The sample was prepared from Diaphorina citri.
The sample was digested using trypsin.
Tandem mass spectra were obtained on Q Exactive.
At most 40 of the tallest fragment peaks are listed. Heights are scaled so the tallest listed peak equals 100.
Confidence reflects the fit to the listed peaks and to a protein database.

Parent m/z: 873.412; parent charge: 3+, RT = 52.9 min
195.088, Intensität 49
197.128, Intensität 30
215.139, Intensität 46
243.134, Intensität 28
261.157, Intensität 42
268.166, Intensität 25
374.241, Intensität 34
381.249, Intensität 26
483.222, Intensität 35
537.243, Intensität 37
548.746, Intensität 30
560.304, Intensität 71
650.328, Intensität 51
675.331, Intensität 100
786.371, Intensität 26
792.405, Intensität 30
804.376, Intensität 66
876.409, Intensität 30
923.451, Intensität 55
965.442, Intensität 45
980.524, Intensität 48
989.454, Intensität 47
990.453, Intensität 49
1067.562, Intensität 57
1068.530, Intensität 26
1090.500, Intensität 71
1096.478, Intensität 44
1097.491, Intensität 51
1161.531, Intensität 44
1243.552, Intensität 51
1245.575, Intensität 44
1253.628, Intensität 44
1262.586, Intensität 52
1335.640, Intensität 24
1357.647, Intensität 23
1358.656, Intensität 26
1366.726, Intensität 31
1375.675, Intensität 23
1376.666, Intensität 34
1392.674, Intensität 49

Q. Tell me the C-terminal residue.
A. K = lysine.

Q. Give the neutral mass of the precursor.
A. Computed: 2617.214 Da. Method: (m/z − 1.00728) × 3.

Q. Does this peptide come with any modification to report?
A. Yes. On the peptide: deamidation on N19.

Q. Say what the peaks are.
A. 261.157 y2 +NK; 374.241 y3 +L; 560.304 y5 +GE; 675.331 y6 +N[Deamidated]; 804.376 y7 +E; 989.454 y9 +NA; 1090.500 y10 +T; 1161.531 y11 +A; 1262.586 y12 +T; 1375.675 y13 +L; 195.088 b2 +GH; 537.243 b5 +LDN; 650.328 b6 +I; 965.442 b9 +SNN; 483.222 b9^2; 1096.478 b10 +M; 548.746 b10^2; 1243.552 b11 +F; 786.371 y7-18; 1245.575 y12-17; 1357.647 y13-18; 1358.656 y13-17; 197.128 internal-LT-18; 215.139 internal-LT; 243.134 internal-EL; 990.453 y9 isotope

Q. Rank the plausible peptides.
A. GHLDNISNNMFLTATNAEN[Deamidated]GELNK - 0.99

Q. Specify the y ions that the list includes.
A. y2, y3, y5, y6, y7, y9, y10, y11, y12 and y13.

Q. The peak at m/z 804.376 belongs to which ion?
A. m/z 804.376 corresponds to y7, i.e. the last 7 residues (ENGELNK), charge 1+.